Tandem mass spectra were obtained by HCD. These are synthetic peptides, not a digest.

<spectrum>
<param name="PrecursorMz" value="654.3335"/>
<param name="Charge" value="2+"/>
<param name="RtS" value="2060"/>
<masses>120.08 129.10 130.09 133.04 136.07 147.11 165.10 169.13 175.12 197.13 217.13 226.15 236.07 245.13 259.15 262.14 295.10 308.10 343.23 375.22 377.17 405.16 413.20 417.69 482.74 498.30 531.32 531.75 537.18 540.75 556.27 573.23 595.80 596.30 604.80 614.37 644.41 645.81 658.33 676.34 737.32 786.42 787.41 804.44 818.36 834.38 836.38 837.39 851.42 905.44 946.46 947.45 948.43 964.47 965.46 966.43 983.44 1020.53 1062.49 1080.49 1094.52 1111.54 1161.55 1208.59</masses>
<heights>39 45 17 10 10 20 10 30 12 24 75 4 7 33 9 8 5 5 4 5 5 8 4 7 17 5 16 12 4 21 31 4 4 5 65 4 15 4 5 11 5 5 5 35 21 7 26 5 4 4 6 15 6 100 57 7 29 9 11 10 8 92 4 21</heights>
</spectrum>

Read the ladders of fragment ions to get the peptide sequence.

Precursor at m/z 654.3335 and 2+, hence neutral mass 1306.652 Da.

y series, reading in from the C-terminus, initial value water plus a proton (19.018):
y1 147.11: +128.09 = K
y2 262.14: +115.03 = D
y3 375.22: +113.08 = L/I
y4 531.32: +156.10 = R
y5 644.41: +113.09 = L/I
y6 804.44: +160.03 = C(+57.02)
y7 964.47: +160.03 = C(+57.02)
y8 1111.54: +147.07 = F
y9 1208.59: +97.05 = P
End of the y ladder to MH+: 99.07 = V

b series, N-terminal end first, starting from the mass of a proton (1.007):
b2 197.13: +196.12 = a gap that may be P + V (this step gives no order)
b ion 1161.55: +964.42 = a gap of unknown composition
What is left from the last b ion to MH+ less water: 128.10 = K

Matched peptide: VPFC(+57.02)C(+57.02)LRLDK. Calculated mass: 1306.653 Da. Note that the steps do not separate L from I.

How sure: 99%
Fragment annotation:
147.11  y1
262.14  y2
375.22  y3
531.32  y4
644.41  y5
804.44  y6
964.47  y7
482.74  y7(2+)
1111.54  y8
556.27  y8(2+)
1208.59  y9
604.80  y9(2+)
197.13  b2
1161.55  b9
129.10  y1-H2O
130.09  y1-NH3
786.42  y6-H2O
787.41  y6-NH3
946.46  y7-H2O
947.45  y7-NH3
1094.52  y8-NH3
595.80  y9-H2O(2+)
169.13  a2
645.81  precursor-NH3(2+)
217.13  internal-PF-CO
245.13  internal-PF
308.10  internal-FC(+57.02)
405.16  internal-PFC(+57.02)
498.30  internal-LRLD
834.38  internal-PFC(+57.02)C(+57.02)LR
120.08  imm. F
133.04  imm. C(cam)
596.30  y9-H2O(2+) 13C